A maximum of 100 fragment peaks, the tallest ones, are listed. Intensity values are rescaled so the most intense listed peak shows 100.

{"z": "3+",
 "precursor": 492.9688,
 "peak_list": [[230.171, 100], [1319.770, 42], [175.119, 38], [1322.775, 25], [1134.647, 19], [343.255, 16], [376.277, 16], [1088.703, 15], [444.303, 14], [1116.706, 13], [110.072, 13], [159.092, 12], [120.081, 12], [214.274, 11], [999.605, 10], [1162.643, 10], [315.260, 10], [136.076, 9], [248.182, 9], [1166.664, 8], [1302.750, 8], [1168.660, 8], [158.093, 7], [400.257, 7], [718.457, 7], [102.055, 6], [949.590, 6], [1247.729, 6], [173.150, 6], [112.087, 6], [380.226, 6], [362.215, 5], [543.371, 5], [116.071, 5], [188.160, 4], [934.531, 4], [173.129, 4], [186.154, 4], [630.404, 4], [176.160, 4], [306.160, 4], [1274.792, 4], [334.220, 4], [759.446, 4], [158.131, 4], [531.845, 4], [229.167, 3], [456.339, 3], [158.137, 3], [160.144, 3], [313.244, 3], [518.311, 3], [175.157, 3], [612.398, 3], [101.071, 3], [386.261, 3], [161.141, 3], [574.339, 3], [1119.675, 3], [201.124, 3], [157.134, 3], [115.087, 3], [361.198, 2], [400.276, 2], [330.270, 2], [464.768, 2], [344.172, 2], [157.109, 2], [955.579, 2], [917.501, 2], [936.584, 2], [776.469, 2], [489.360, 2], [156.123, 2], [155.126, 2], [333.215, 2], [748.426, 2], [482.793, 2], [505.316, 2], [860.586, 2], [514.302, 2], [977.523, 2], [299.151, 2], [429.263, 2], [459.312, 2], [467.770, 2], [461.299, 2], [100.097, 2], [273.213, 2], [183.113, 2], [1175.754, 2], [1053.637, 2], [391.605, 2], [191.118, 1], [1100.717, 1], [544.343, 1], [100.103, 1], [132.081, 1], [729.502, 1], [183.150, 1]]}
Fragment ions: 230.171 (cleaved tag) | 175.119 (y1+) | 1134.647 (y7+) | 343.255 (b1+) | 1088.703 (a6+) | 444.303 (b2+) | 1116.706 (b6+) | 159.092 (imm(W)) | 315.260 (a1+) | 158.093 (y1-NH3+) | 718.457 (y3+) | 102.055 (imm(E)) | 112.087 (imm(R-NH3)) | 543.371 (b3+) | 934.531 (y5+) | 630.404 (b4+) | 759.446 (b5+) | 612.398 (b4-H2O+) | 574.339 (internal SEK(+229.16)) | 361.198 (y2+) | 344.172 (y2-NH3+) | 157.109 (y1-H2O+) | 917.501 (y5-NH3+) | 467.770 (y5++)
Proposed sequence: (+229.16)-ITVSEK(+229.16)WR (99%)
Monoisotopic mass: 1475.8866 Da; Protein: Unconventional myosin-IXb (MYO9B, Q13459); Order not shown by the fragments: none

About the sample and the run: The material is from Homo sapiens. The sample: strain: iPSC line with NKX2-1 GFP and SFTPC tdTomato reporters; material: iPSC-derived alveolar epithelial type 2 cells; genotype: doxycycline-inducible KRAS G12D in AAVS1; extract: whole proteome; tmt mix: doxycycline vs vehicle. The peptides result from digestion with trypsin. Spectra were acquired on Q Exactive HF-X. Multiply charged fragments may be listed at their singly charged m/z, since the data were charge-deconvoluted.